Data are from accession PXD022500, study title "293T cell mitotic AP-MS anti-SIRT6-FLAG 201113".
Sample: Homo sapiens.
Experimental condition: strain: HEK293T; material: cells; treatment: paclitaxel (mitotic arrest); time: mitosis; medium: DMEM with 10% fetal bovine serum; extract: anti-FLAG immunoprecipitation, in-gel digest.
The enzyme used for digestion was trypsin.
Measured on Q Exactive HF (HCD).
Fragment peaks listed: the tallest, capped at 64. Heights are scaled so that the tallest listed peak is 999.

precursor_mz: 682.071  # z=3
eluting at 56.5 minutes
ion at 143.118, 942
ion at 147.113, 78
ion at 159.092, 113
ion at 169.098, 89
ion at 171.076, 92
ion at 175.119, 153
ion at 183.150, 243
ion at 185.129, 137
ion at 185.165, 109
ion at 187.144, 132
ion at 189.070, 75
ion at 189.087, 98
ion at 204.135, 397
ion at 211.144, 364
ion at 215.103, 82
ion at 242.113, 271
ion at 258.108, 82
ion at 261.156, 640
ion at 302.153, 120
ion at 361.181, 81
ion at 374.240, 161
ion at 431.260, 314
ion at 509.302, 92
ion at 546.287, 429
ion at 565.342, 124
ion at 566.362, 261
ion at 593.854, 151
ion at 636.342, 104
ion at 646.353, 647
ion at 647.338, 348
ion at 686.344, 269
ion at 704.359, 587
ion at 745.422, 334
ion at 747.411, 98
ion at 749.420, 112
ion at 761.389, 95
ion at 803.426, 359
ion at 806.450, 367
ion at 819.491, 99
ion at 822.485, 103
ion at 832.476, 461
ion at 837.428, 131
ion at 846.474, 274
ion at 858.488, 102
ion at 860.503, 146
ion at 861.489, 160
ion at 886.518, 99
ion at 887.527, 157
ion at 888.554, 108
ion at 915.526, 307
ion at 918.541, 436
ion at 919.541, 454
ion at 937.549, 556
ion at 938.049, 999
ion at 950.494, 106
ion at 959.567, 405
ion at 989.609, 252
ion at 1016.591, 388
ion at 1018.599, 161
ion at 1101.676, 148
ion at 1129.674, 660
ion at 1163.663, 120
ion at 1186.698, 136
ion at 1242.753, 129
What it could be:
1. (+57.02)-LPIPRPGEVLGLVGTNGIGK (very weak, 35%)
2. none of these (moderate, 65%)
Observed mass: 2043.191 Da
Assigned peaks: y1 at 147.113, y2 at 204.135, y4 at 374.240, y7 at 646.353, y8 at 745.422, y10 at 915.526, y17^2 at 832.476, y19^2 at 937.549, b9 at 1016.591, b10 at 1129.674, b10^2 at 565.342, b11 at 1186.698, b11^2 at 593.854, a1 at 143.118, a10 at 1101.676, y19^2+i at 938.049